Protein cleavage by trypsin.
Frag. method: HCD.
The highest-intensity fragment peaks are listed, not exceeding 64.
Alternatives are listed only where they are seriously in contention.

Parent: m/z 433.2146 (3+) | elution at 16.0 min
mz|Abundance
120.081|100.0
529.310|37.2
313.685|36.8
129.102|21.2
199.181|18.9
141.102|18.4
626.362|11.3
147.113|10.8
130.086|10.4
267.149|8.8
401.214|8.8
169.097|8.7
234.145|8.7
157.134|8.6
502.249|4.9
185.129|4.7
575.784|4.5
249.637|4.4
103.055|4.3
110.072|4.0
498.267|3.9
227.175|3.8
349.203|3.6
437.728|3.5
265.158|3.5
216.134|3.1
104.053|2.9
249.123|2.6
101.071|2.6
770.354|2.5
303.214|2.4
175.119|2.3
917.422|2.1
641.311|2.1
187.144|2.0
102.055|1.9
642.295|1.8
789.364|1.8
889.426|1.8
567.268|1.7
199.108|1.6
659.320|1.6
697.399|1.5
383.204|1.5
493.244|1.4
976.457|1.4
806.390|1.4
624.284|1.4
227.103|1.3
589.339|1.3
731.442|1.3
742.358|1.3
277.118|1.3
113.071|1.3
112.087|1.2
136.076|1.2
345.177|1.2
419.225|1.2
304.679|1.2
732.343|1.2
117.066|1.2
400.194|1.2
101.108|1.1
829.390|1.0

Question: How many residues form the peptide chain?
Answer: 11 residues in total.

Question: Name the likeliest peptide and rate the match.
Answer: FFENRANGQSK, firm

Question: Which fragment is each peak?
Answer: 101.071 -> Q immonium | 101.108 -> K immonium | 102.055 -> E immonium | 112.087 -> R-NH3 immonium | 120.081 -> F immonium | 129.102 -> y1-H2O | 130.086 -> y1-NH3 | 147.113 -> y1 | 216.134 -> y2-H2O | 234.145 -> y2 | 249.123 -> internal FE-CO | 267.149 -> a2 | 277.118 -> internal FE | 345.177 -> y3-NH3 | 400.194 -> internal ENR | 401.214 -> y4-H2O | 419.225 -> y4 | 437.728 -> y8++ | 493.244 -> y9-H2O++ | 502.249 -> y9++ | 575.784 -> y10++